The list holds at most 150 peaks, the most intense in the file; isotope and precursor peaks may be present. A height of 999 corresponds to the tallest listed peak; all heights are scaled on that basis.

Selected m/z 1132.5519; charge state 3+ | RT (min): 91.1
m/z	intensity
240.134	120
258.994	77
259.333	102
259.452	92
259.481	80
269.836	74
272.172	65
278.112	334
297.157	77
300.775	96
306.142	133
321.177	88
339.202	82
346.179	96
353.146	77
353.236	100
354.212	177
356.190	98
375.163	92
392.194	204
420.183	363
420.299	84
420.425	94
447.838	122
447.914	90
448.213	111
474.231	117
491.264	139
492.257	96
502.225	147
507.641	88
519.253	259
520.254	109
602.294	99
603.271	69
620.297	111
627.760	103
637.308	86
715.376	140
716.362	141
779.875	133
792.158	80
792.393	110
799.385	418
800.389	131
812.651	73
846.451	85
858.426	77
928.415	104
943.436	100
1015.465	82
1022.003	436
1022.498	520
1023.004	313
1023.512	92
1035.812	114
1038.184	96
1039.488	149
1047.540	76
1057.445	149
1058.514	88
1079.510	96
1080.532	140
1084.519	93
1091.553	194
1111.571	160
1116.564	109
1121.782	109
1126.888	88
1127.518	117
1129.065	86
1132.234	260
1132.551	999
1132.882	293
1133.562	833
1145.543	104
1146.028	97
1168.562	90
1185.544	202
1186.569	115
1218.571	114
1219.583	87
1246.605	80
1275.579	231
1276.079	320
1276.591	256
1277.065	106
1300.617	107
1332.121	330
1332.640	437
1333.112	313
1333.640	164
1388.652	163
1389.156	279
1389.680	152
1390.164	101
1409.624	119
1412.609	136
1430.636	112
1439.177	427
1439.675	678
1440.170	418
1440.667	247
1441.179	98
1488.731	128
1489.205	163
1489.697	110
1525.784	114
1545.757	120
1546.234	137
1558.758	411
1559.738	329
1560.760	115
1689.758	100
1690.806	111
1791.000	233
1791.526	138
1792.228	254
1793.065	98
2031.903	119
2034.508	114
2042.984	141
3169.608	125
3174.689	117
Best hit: AAYNVTLLNFMDPQKMPYLKEEPYFGMGK [0.99]
Error: -3.0 ppm; Matched intensity: 50%; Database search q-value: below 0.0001; Source protein: Alpha-ketoglutarate-dependent dioxygenase FTO (FTO, Q9C0B1); Protein's organism: Homo sapiens; Observed mass: 3394.634 Da
Annotation: 392.194 [y(4)] | 799.385 [y(7)] | 928.415 [y(8)] | 1057.445 [y(9)] | 1185.544 [y(10)] | 1558.758 [y(13)] | 779.875 [y(13)++] | 1689.758 [y(14)] | 2042.984 [y(17)] | 1022.003 [y(17)++] | 1079.510 [y(18)++] | 1218.571 [y(20)++] | 1275.579 [y(21)++] | 1332.121 [y(22)++] | 1388.652 [y(23)++] | 1439.177 [y(24)++] | 1488.731 [y(25)++] | 1545.757 [y(26)++] | 306.142 [b(3)] | 420.183 [b(4)] | 519.253 [b(5)] | 620.297 [b(6)] | 846.451 [b(8)] | 375.163 [y(4)-NH3] | 502.225 [b(5)-NH3] | 602.294 [b(6)-H2O] | 603.271 [b(6)-NH3] | 715.376 [b(7)-H2O] | 716.362 [b(7)-NH3] | 1126.888 [prec-NH3+++] | 1132.551 [prec+++] | 354.212 [internal PQK] | 448.213 [internal AYNV] | 520.254 [internal KMPY] | 800.389 [y(7) iso1] | 1022.498 [y(17)++ iso1] | 1023.004 [y(17)++ iso2] | 1023.512 [y(17)++ iso3] | 1132.882 [prec+++ iso1] | 1276.079 [y(21)++ iso1] | 1276.591 [y(21)++ iso2] | 1389.156 [y(23)++ iso1] | 1439.675 [y(24)++ iso1] | 1440.170 [y(24)++ iso2] | 1440.667 [y(24)++ iso3]

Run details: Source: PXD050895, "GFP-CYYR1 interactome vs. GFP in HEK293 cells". Sample species: Homo sapiens. Experimental condition: strain: HEK293; material: cell lysate; extract: GFP-Trap affinity pull-down. Digestion was done with trypsin. The peptide ions were fragmented by HCD; the mass spectrometer was Q Exactive HF-X.